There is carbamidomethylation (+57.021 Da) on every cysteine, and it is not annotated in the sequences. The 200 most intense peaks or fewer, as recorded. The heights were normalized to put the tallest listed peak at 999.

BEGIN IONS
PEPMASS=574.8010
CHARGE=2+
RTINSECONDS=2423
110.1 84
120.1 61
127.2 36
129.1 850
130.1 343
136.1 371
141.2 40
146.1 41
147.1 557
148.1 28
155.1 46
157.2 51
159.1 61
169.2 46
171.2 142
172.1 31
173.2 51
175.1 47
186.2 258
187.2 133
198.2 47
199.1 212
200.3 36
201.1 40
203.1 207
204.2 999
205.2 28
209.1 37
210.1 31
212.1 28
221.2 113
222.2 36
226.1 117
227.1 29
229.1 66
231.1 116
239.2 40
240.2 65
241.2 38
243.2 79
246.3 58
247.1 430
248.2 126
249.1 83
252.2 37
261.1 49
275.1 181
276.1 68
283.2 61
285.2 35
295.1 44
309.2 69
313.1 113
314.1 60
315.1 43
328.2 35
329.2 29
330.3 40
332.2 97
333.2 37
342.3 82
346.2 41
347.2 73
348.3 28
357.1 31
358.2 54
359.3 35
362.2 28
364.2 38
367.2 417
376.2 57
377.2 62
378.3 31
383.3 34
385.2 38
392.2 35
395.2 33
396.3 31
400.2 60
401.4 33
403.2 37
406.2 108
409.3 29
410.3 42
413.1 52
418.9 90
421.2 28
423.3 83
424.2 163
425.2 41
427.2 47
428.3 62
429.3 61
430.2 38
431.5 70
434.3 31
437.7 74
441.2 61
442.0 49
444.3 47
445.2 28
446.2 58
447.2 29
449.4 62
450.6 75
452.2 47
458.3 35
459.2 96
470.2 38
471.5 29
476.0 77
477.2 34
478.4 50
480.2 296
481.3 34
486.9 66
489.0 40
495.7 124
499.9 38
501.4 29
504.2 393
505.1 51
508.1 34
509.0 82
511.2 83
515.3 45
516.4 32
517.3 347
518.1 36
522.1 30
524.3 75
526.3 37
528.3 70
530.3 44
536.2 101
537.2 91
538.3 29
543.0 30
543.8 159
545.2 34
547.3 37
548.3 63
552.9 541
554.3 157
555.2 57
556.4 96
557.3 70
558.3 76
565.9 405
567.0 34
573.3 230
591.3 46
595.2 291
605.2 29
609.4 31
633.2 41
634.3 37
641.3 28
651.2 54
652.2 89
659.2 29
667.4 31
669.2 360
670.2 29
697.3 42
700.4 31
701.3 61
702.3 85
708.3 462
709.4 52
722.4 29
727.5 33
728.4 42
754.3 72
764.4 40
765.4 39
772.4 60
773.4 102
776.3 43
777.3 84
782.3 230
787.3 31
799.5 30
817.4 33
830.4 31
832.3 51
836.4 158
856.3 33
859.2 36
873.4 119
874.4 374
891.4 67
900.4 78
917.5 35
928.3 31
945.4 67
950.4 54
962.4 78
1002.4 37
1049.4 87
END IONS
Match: [+26.0157]-DGNKLDLYGK - 0.85 / something else - 0.15
Modifications: an acetaldehyde adduct on the N-terminus; Calculated mass: 1147.5873 Da; Precursor mass error: +0.1 ppm; Matched intensity: 41%; Bonds covered: 9 of 9; Precursor neutral mass: 1147.587 Da
Fragment annotation: 129.1 = y1-18, 136.1 = imm Y, 147.1 = y1, 171.2 = a2, 186.2 = y2-18, 199.1 = b2, 204.2 = y2, 313.1 = b3, 367.2 = y3, 413.1 = a4, 418.9 = y7^2, 424.2 = b4-17, 425.2 = b4-17+i, 441.2 = b4, 480.2 = y4, 481.3 = y4+i, 504.2 = y9^2, 536.2 = b5-18, 554.3 = b5, 555.2 = b5+i, 565.9 = precursor-18^2, 595.2 = y5, 651.2 = b6-18, 652.2 = b6-17, 669.2 = b6, 670.2 = b6+i, 708.3 = y6, 709.4 = y6+i, 764.4 = b7-18, 782.3 = b7, 836.4 = y7, 1002.4 = b9

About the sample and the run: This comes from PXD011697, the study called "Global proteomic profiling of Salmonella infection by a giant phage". Sampled organism(s): Salmonella phage SPN3US. Cleaved with trypsin. Instrument: Orbitrap Fusion Lumos. MS2 resolution: low (0.5 m/z tolerance).